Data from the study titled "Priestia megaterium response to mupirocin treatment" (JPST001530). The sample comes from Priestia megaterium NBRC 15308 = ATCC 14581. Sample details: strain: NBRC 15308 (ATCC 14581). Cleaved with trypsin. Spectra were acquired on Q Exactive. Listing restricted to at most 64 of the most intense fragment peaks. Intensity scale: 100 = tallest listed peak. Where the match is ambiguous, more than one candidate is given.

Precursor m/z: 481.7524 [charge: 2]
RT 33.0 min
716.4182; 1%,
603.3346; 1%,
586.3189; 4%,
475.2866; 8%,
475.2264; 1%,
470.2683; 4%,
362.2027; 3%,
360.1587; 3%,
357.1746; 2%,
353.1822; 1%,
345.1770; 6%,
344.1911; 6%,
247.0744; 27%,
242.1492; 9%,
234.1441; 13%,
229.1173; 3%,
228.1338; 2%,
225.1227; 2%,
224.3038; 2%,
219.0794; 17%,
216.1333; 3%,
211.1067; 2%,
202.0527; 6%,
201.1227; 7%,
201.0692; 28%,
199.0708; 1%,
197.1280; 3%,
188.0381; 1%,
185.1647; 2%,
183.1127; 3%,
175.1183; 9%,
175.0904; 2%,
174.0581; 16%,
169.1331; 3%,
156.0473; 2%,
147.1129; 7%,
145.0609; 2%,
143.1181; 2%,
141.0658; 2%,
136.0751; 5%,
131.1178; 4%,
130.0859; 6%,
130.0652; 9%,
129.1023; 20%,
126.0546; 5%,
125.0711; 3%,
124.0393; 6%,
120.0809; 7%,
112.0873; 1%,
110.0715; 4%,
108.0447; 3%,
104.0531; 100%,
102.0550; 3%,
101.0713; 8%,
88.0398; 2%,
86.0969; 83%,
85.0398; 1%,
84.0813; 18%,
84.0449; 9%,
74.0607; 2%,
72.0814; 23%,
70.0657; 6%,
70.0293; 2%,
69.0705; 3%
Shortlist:
1. MDLQLQSK (prob. 99%)
Modified residues: none | Formula: C40H71N11O14S | Calculated mass: 961.4903 Da | Precursor error: -0.0 ppm | Share of listed intensity explained: 66% | Bond coverage: 6 of 7 | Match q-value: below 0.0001 | Protein: Short chain dehydrogenase family protein (BG04_4321, A0A0B6ANC0) | Taxon: Priestia megaterium | Stretches of unproven order: M1-D2
Peak annotations:
147.1129 y1
234.1441 y2
362.2027 y3
475.2866 y4
247.0744 b2
360.1587 b3
129.1023 y1-H2O
130.0859 y1-NH3
216.1333 y2-H2O
344.1911 y3-H2O
345.1770 y3-NH3
586.3189 y5-NH3
219.0794 a2
201.1227 DL-CO internal
229.1173 DL internal
242.1492 LQ internal
357.1746 DLQ internal
84.0449 Imm-Q-NH3
84.0813 Imm-K-NH3
86.0969 Imm-L/I
88.0398 Imm-D
101.0713 Imm-Q
104.0531 Imm-M